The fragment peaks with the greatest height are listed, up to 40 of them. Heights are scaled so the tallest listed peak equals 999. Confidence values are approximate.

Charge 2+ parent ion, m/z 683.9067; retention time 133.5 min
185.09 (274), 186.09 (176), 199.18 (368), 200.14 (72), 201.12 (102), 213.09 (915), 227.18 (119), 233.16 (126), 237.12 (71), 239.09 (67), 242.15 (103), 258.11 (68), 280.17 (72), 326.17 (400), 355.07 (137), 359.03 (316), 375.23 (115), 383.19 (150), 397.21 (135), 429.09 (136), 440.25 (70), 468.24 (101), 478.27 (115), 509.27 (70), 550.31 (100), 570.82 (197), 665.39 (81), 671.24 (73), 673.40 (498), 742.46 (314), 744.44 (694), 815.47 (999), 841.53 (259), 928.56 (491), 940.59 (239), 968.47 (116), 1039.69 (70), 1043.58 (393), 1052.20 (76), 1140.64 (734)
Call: LIPDIAAGQISIR
Posterior probability: 0.99
Modifications: none
Bonds covered: 7 of 12
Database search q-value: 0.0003
From protein: 3-oxoacyl-[acyl-carrier-protein] synthase 2 (fabF, Q8KAN8)
Protein positions: 136-148
Organism: Chlorobaculum tepidum
Precursor neutral mass: 1365.799 Da
Termini: one end was not made by the enzyme
Fragment ions: int. PD-CO 185.09, int. GQ 186.09, a2 199.18, int. IS 201.12, int. PD 213.09, b2 227.18, int. QI 242.15, int. IPD 326.17, y3 375.23, int. PDIA 397.21, int. PDIAA 468.24, y11 2+ 570.82, y6 673.40, y7 744.44, y8 815.47, y9 928.56, y10 1043.58, y11 1140.64

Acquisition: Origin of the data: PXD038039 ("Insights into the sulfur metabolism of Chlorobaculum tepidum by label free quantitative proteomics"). The sample was taken from Chlorobaculum tepidum TLS. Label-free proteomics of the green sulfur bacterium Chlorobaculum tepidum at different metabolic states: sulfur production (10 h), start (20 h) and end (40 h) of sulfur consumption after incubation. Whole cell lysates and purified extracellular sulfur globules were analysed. Protein cleavage by trypsin. Peptides were fragmented with HCD.